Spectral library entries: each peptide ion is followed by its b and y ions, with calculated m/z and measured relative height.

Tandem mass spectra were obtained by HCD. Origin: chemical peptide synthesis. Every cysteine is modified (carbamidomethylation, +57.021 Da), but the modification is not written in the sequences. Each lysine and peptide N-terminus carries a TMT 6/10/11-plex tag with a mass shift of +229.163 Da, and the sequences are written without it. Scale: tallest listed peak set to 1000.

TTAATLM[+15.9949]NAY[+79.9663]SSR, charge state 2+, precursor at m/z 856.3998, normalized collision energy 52
175.1190,"1000" (y1)
262.1510,"420" (y2)
331.2179,"790" (b1)
349.1830,"200" (y3)
432.2656,"740" (b2)
503.3027,"870" (b3)
574.3398,"870" (b4)
592.2126,"60" (y4)
663.2498,"70" (y5)
675.3875,"570" (b5)
777.2927,"40" (y6)
788.4716,"100" (b6)

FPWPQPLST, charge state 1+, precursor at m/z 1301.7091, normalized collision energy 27
377.2386,"190" (b1)
417.2344,"190" (y4)
474.2914,"50" (b2)
642.3457,"540" (y6)
660.3707,"880" (b3)
757.4235,"30" (b4)
828.4250,"70" (y7)
885.4821,"750" (b5)
925.4778,"1000" (y8)
982.5348,"20" (b6)
1095.6189,"180" (b7)
1182.6509,"200" (b8)

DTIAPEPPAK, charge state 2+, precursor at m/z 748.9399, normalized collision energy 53
345.1971,"1000" (b1)
376.2757,"310" (y1)
446.2448,"880" (b2)
447.3128,"130" (y2)
544.3656,"370" (y3)
559.3289,"250" (b3)
630.3660,"140" (b4)
641.4184,"220" (y4)